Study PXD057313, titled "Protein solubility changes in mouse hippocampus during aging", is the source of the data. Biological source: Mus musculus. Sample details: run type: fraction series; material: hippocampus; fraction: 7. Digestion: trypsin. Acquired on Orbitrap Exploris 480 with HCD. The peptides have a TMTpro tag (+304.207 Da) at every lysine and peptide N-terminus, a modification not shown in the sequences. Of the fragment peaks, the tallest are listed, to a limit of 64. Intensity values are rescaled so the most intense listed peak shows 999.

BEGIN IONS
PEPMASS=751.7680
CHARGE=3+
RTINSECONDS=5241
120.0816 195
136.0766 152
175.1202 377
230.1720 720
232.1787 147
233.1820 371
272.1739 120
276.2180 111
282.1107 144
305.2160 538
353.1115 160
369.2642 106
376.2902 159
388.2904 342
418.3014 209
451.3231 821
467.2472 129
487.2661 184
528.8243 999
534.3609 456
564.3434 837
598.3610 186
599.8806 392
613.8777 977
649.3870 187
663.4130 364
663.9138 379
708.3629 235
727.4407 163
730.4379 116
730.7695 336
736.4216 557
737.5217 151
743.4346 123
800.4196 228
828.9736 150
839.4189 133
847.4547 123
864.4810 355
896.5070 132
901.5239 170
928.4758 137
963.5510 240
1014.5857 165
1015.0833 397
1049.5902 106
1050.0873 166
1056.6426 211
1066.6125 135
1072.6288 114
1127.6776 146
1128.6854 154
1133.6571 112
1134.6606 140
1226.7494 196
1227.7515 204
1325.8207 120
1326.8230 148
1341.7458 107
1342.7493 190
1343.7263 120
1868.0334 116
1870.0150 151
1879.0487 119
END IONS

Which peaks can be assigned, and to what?
- b4++, 528.8243
- b6++, 613.8777
- b5++, 564.3434
- y1, 451.3231
- y4-CH4SO, 736.4216
- tag ion, 305.2160
- y2-CH4SO, 534.3609
- b7++ iso1, 663.9138
- b7++, 663.4130
- y5-CH4SO, 864.4810
- y6-CH4SO, 963.5510
- y4, 800.4196
- b4, 1056.6426
- b6 iso1, 1227.7515
- b6, 1226.7494
- imm. F, 120.0816
- y3-CH4SO, 649.3870
- y2, 598.3610
- b8++, 727.4407
- b5 iso1, 1128.6854
- b1, 737.5217
- b7 iso1, 1326.8230
- b5, 1127.6776
- y8-CH4SO iso1, 1134.6606
- y5, 928.4758
- b7, 1325.8207
- precursor-CH4SO+++, 730.4379
- y8-CH4SO, 1133.6571
- b1++, 369.2642

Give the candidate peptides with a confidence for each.
- KFGDAVVQSDM[Oxidation]K [99%]

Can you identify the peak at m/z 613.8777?
At m/z 613.8777 the ion is b6++, which denotes the first 6 residues (KFGDAV), charge 2+.

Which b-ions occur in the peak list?
b1, b4, b5, b6, b7 and b8.